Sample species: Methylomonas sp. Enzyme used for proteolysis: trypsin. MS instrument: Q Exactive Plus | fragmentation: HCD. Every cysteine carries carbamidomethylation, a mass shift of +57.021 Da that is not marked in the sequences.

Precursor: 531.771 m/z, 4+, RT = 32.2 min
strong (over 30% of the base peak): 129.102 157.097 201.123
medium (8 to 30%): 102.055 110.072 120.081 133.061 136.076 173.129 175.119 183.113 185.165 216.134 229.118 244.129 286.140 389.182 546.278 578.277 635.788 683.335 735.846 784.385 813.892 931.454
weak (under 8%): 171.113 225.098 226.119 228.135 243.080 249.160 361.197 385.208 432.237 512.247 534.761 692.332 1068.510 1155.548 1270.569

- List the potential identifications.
  GVEVIGVSIDSHFTHNAWR - high

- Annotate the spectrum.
  Imm-E (102.06) | Imm-H (110.07) | Imm-F (120.08) | a2 (129.10) | b2 (157.10) | internal-IG (171.11) | internal-SI-CO (173.13) | y1 (175.12) | internal-SI-H2O (183.11) | internal-SI (201.12) | internal-SH (225.10) | internal-GVS-H2O (226.12) | internal-VE (229.12) | internal-GVS (244.13) | b3 (286.14) | y2 (361.20) | b4 (385.21) | y3 (432.24) | y8^2+ (534.76) | y4 (546.28) | y9^2+ (578.28) | y10^2+ (635.79) | y5 (683.34) | y11^2+ (692.33) | y12^2+ (735.85) | y6 (784.39) | y14^2+ (813.89) | y7 (931.45) | y8 (1068.51) | y9 (1155.55) | y10 (1270.57)

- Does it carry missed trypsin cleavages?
  No missed cleavages.

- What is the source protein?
  Thioredoxin peroxidase (EDE11_101381, A0ABY2CT36, Methylomonas methanica), residues 69 to 87 (not unique: other genes encoding it, 2).

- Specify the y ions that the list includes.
  y1, y2, y3, y4, y5, y6, y7, y8, y9, y10, y11, y12 and y14.

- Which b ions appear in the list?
  b2, b3 and b4.